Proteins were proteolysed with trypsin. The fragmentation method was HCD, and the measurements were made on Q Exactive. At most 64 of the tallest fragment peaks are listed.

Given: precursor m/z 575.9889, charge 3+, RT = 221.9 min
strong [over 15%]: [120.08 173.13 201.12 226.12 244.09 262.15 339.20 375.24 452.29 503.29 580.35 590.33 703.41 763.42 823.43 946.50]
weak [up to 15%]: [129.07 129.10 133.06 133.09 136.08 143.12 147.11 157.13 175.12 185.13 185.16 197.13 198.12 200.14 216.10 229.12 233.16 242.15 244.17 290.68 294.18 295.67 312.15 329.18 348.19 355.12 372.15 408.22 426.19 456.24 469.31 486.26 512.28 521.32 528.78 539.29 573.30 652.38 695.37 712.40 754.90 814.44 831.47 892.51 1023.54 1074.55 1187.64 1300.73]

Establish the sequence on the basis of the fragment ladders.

With m/z 575.9889 and charge 3+, the precursor has a neutral mass of 1724.945 Da.

y ions read from the C-terminal end; the starting point is water plus a proton (19.018):
y1 175.12: +156.10 = R
y2 262.15: +87.03 = S
y3 375.24: +113.09 = L/I
y4 503.29: +128.05 = Q
y5 590.33: +87.04 = S
y6 703.41: +113.08 = L/I
y7 831.47: +128.06 = Q
y8 946.50: +115.03 = D
y9 1074.55: +128.05 = Q
y10 1187.64: +113.09 = L/I
y11 1300.73: +113.09 = L/I
From the final y ion to the whole peptide (MH+): 425.22 = unidentified residues

b-ion series, N-terminus onward, starting at 1.007 (a proton):
b2 201.12: +200.11 = a gap, perhaps L/I + S, or T + V
b? 1023.54: +822.42 = unidentified residues

b 201.12 plus y 1300.73 differs from the neutral mass plus two protons by 225.11 = a gap, perhaps P + Q

So far the sequence reads [200.11 Da][225.11 Da]LLQDQLSQLSR, with masses in place of the unread parts. L = Leu or Ile.

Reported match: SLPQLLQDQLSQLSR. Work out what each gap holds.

Gap 200.11 -> SL (200.116)
Gap 225.11 -> PQ (225.111)
Total: 1724.942 Da calculated, 1724.945 Da from the precursor.

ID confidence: 99%
Ion assignments:
m/z 173.13: a2
m/z 175.12: y1
m/z 198.12: int(PQ-CO)
m/z 201.12: b2
m/z 216.10: int(SQ)
m/z 226.12: int(PQ)
m/z 242.15: int(QL)
m/z 244.09: int(QD)
m/z 262.15: y2
m/z 295.67: y5²⁺
m/z 329.18: int(QLS)
m/z 339.20: int(LPQ)
m/z 372.15: int(QDQ)
m/z 375.24: y3
m/z 408.22: b4-H2O
m/z 452.29: int(LPQL)
m/z 486.26: y4-NH3
m/z 503.29: y4
m/z 528.78: y9-H2O²⁺
m/z 573.30: y5-NH3
m/z 580.35: int(PQLLQ)
m/z 590.33: y5
m/z 695.37: int(PQLLQD)
m/z 703.41: y6
m/z 763.42: y13²⁺
m/z 814.44: y7-NH3
m/z 831.47: y7
m/z 946.50: y8
m/z 1023.54: b9
m/z 1074.55: y9
m/z 1187.64: y10
m/z 1300.73: y11